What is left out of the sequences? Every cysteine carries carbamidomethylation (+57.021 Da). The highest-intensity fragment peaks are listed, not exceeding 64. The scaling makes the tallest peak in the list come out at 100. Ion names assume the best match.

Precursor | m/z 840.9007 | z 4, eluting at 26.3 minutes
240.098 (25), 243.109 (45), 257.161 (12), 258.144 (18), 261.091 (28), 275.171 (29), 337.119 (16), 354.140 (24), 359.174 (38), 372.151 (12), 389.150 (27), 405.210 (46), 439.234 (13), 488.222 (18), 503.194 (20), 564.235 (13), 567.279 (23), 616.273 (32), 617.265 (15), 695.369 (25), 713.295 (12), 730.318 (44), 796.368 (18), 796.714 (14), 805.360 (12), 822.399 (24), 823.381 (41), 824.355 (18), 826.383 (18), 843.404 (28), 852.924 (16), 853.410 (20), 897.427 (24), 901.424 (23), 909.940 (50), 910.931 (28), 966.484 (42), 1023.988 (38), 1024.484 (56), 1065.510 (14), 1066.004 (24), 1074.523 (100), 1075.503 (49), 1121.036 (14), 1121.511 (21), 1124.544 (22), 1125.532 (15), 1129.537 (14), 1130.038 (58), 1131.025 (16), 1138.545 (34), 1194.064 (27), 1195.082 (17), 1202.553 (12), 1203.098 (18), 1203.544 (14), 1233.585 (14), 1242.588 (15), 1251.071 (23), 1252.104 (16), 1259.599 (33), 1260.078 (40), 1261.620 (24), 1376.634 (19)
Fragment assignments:
ion	m/z
y2	275.171
y4	567.279
y5	695.369
y7	897.427
y9	1124.544
y10	1261.620
y11	1376.634
y14^2+	852.924
y15^2+	909.940
y16^2+	966.484
y17^2+	1023.988
y18^2+	1074.523
y19^2+	1138.545
y20^2+	1202.553
y21^2+	1259.599
b3	359.174
b4	488.222
b5	616.273
b6	730.318
b7	843.404
y2-18	257.161
y2-17	258.144
y15-17^2+	901.424
y18-18^2+	1065.510
y18-17^2+	1066.004
y19-18^2+	1129.537
y19-17^2+	1130.038
y20-17^2+	1194.064
y21-17^2+	1251.071
b6-17	713.295
b7-17	826.383
internal QN	243.109
internal ME	261.091
internal EQN-18	354.140
internal EQN	372.151
internal MEQ	389.150
internal MEQN	503.194
y17^2+ isotope	1024.484
Peptide: NIMEQNINQQTDINSQLDHNISDKYEQK [0.99]
Calculated monoisotopic mass: 3359.5688 Da; Explained intensity: 67%; Backbone bonds with an ion: 19 of 27; Order taken from the database: N1-M3, S15-L17, N20-I21, S22-D23, Y25-E26, Q27-K28

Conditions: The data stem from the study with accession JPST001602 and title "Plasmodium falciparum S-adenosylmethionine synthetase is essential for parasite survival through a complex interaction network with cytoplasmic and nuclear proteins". Experimental condition: organism: Plasmodium falciparum; strain: NF54; extract: streptavidin pull-down of biotinylated proteins; method: nanoLC-MS/MS Orbitrap Exploris 480 DDA positive mode. Enzyme: trypsin. The experiment used HCD for fragmentation.